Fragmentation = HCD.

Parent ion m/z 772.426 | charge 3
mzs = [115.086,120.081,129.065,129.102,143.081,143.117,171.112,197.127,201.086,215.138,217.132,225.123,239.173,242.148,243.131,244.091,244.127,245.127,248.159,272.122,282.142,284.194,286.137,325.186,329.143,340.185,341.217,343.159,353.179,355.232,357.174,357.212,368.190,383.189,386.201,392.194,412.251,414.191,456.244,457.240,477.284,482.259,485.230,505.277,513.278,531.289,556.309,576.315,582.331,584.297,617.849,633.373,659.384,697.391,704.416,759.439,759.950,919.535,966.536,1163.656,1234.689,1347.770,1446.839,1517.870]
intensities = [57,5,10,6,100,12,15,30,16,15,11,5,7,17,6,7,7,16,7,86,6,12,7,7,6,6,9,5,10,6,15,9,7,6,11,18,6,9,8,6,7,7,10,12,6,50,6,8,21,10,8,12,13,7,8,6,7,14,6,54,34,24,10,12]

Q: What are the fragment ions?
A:
- y2 +TK, 248.159
- y4 +PW, 531.289
- y5 +K, 659.384
- y7 +FL, 919.535
- y9 +PF, 1163.656
- y9(2+), 582.331
- y10 +A, 1234.689
- y10(2+), 617.849
- y11 +I, 1347.770
- y12 +V, 1446.839
- y13 +A, 1517.870
- y13(2+), 759.439
- b2 +AA, 143.081
- b3 +E, 272.122
- y1-18, 129.102
- y4-18, 513.278
- a2, 115.086
- a3, 244.127
- internal GA, 129.065
- internal IG-28, 143.117
- internal IG, 171.112
- internal AE, 201.086
- internal EI-28, 215.138
- internal PF-28, 217.132
- internal EI-18, 225.123
- internal IGA, 242.148
- internal EI, 243.131
- internal GAD, 244.091
- internal PF, 245.127
- internal IAV, 284.194
- internal DGI, 286.137
- internal GIAV, 341.217
- internal AVIA, 355.232
- internal IGAD, 357.174
- internal PFF, 392.194
- internal PFFL, 505.277
- internal PFFLK, 633.373
- imm(F), 120.081

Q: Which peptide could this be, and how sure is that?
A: {"AAEIGADGIAVIAPFFLKPWTK": "very high"}

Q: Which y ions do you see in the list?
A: y2, y4, y5, y7, y9, y10, y11, y12 and y13.